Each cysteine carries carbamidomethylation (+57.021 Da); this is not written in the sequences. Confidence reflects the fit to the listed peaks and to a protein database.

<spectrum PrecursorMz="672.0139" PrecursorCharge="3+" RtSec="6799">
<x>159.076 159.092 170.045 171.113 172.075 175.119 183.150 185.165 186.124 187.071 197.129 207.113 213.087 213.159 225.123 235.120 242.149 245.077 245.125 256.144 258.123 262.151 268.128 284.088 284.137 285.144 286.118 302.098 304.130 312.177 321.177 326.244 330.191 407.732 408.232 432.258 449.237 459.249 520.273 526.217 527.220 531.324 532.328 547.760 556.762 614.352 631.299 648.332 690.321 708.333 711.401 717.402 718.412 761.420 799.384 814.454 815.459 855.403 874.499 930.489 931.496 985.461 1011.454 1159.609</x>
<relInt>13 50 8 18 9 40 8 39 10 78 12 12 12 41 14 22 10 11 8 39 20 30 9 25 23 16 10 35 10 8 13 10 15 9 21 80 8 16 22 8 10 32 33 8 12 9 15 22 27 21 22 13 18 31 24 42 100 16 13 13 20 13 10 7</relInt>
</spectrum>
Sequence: VLLVQGTGFNWGAPDHFR
P(correct): 0.90
Mods: none; Chemical formula: C94H136N26O24; Precursor mass error: -1.1 ppm; Matched intensity: 17%; Bond coverage: 6 of 17; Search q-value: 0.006; Organism: Cupriavidus metallidurans; Measured neutral mass: 2013.020 Da; Residues the ladder does not order: V1-L2, V4-N10, G12-D15, H16-F17
Explained peaks:
- imm. W, 159.092
- b2, 213.159
- y1, 175.119
- a2, 185.165
- y7, 799.384
- y3, 459.249
- y8, 985.461
- b3, 326.244

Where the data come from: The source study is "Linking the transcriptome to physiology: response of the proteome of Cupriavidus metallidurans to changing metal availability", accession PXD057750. The origin of the sample is Cupriavidus metallidurans CH34. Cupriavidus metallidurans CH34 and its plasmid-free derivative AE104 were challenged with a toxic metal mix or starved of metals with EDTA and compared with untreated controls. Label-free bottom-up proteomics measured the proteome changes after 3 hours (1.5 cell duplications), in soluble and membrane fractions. Ultrasonication, ultracentrifugation into soluble and membrane fractions, SP3 digestion with trypsin/Lys-C, C18 cleanup; 180 min nanoLC gradient, Orbitrap Exploris 480 with FAIMS, label-free. The digest was prepared with trypsin. Fragment spectra were generated by HCD and measured on Orbitrap Exploris 480.